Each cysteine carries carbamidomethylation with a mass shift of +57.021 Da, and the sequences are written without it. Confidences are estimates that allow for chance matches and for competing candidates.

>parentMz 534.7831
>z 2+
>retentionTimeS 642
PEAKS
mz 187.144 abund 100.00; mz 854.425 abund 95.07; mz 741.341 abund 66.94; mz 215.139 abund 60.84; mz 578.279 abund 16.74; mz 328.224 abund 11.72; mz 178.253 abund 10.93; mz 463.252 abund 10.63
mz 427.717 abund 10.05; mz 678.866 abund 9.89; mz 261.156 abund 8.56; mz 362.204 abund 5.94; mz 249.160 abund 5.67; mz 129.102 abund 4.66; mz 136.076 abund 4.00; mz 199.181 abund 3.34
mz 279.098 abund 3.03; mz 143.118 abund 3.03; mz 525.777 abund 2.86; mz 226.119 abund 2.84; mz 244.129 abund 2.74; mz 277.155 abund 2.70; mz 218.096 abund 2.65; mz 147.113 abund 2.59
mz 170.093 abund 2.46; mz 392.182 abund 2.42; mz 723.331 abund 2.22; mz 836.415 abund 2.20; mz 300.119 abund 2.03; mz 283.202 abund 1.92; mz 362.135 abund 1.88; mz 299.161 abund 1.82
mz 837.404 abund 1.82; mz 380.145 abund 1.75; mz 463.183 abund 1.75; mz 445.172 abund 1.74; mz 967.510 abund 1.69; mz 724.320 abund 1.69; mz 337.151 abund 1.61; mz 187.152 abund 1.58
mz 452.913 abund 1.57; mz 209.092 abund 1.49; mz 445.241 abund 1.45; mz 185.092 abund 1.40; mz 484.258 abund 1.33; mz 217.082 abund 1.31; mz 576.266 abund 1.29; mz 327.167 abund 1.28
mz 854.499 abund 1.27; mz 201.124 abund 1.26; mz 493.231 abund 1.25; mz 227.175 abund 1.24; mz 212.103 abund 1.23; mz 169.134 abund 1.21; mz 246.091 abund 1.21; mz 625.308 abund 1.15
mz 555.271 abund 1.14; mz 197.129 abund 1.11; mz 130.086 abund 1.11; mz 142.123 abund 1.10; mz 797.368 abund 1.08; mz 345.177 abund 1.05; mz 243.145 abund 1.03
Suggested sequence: unassigned
Precursor neutral mass: 1067.552 Da

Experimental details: Biological source: Homo sapiens. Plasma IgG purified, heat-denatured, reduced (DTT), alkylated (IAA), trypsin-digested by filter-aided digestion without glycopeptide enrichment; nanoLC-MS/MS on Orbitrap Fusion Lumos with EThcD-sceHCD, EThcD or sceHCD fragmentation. Protease used: trypsin. Mass spectrometer: Orbitrap Fusion Lumos. Fragmentation method: HCD.